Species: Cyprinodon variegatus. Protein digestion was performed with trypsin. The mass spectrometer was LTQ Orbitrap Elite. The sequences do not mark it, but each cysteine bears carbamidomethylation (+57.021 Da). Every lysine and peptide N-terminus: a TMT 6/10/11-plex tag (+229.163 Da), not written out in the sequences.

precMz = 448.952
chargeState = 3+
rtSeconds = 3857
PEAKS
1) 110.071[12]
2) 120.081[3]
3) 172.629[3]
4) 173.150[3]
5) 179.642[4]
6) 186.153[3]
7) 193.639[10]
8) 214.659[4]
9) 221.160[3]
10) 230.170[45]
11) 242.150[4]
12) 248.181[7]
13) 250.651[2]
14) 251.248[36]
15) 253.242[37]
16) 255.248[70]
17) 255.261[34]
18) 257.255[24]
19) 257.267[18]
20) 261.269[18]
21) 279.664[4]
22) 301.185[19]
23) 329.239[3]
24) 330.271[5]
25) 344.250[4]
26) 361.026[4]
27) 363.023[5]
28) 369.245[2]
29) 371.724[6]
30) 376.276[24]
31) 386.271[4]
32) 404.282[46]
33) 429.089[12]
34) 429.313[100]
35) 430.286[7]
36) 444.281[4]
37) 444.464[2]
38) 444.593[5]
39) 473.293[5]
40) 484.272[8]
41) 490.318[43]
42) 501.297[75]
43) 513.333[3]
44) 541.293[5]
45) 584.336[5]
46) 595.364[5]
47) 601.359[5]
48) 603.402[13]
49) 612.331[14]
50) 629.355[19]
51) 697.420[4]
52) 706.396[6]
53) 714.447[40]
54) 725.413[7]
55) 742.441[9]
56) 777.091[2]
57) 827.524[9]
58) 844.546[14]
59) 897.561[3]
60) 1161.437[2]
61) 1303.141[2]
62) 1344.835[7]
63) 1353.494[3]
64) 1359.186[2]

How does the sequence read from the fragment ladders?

Precursor m/z = 448.952, charge = 3+, neutral mass = 1343.834 Da.

y ladder from the C-terminus, baseline water + proton = 19.018:
y1 376.276: +357.258 = K(+229.16)
y2 490.318: +114.042 = N
y3 603.402: +113.084 = L/I
y? 844.546: +241.144 = a gap that could be L/I + Q
Interval from the last y ion to the full peptide (MH+): 500.30 = a gap that could be D + R, after taking off the terminal +229.16

b series, read from the N-terminus, starting from a proton (1.007):
b1 386.271: +385.264 = R with the terminal +229.16
b2 501.297: +115.026 = a gap consistent with D
b? 629.355: +128.058 = a gap that could be Q, or A + G
b? 742.441: +113.086 = L/I
Step from the last b ion to MH+ less water: 584.39 = residues not identified by this step

These singly charged ions give only part of the sequence: R[115.026 Da][128.058 Da]LLNK. L = Leu or Ile.

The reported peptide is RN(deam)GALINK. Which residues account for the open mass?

115.026 Da is N(deam), whose residues add up to 115.027.
128.058 Da is GA, whose residues add up to 128.059.
Total: 1343.829 Da calculated, 1343.834 Da from the precursor.

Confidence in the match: secure, 99%
Assigned peaks:
501.297 → b2
230.170 → tag ion
490.318 → y2
714.447 → a5
376.276 → y1
629.355 → b4
844.546 → y6
612.331 → b4-NH3
603.402 → y3
193.639 → b1²⁺
827.524 → y6-NH3
742.441 → b5
484.272 → b2-NH3
1344.835 → precursor
725.413 → b5-NH3
371.724 → b5²⁺
541.293 → b3-NH3
601.359 → a4
473.293 → y2-NH3
386.271 → b1
242.150 → b2-H2O²⁺
279.664 → b3²⁺